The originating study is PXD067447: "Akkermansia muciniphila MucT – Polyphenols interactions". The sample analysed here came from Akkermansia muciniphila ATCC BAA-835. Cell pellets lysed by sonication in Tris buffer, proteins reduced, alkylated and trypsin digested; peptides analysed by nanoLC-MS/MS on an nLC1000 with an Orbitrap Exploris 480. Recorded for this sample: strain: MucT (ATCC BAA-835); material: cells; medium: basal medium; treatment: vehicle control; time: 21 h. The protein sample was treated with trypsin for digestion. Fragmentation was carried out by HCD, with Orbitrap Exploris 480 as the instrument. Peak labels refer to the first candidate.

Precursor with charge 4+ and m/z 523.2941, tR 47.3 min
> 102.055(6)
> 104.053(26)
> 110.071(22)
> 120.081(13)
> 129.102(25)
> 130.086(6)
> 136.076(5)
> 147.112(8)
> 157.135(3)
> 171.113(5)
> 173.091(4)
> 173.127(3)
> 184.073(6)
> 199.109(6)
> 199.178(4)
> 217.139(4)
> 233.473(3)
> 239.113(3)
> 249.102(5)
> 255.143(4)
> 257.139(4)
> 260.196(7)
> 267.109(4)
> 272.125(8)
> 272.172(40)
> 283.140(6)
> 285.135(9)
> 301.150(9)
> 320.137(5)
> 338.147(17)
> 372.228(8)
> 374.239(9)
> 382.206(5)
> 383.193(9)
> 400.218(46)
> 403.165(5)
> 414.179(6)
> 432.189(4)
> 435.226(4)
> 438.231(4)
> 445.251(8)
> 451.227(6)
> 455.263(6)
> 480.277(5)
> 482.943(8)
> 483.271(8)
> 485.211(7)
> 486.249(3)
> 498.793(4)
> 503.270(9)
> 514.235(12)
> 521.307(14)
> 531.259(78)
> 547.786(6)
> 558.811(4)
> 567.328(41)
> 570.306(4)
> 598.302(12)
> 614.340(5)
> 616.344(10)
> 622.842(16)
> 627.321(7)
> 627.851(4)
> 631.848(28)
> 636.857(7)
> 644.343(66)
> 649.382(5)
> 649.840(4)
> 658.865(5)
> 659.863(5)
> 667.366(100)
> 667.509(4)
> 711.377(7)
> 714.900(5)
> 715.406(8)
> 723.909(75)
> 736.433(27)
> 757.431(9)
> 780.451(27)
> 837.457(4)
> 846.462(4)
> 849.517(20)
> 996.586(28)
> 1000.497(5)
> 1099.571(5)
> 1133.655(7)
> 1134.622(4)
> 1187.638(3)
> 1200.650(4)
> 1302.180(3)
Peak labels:
y1	147.112
y2	260.196
y3	374.239
y4	521.307
y5^3+	217.139
y6	736.433
y7	849.517
y8	996.586
y8^2+	498.793
y9	1133.655
y9^2+	567.328
y10^2+	631.848
y11^2+	667.366
y11^3+	445.251
y12^2+	723.909
y12^3+	482.943
y13^2+	780.451
b3	301.150
b4	400.218
b5	531.259
b6	644.343
b7	757.431
b10^2+	547.786
y1-H2O	129.102
y1-NH3	130.086
y9-NH3^2+	558.811
y10-H2O^2+	622.842
y12-H2O^2+	714.900
y14-NH3^2+	837.457
b3-H2O	283.140
b4-H2O	382.206
b4-NH3	383.193
b5-NH3	514.235
b6-NH3	627.321
a6	616.344
int. EH-CO	239.113
int. HF-CO	257.139
int. EH	267.109
int. GDV	272.125
int. HF	285.135
int. AEH-H2O	320.137
int. AEH	338.147
int. GDVM	403.165
int. EHF	414.179
int. LAEH	451.227
int. AEHF	485.211
E immonium	102.055
M immonium	104.053
H immonium	110.071
F immonium	120.081
y12-H2O^2+ isotope	715.406
Likeliest peptide: KGDVMLLAEHFLSKFNLK
Reliability: 99%
Elemental formula: C97H156N24O25S
Precursor mass error: +3.8 ppm
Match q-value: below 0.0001
Species: Akkermansia muciniphila
Order taken from the database: K1-D3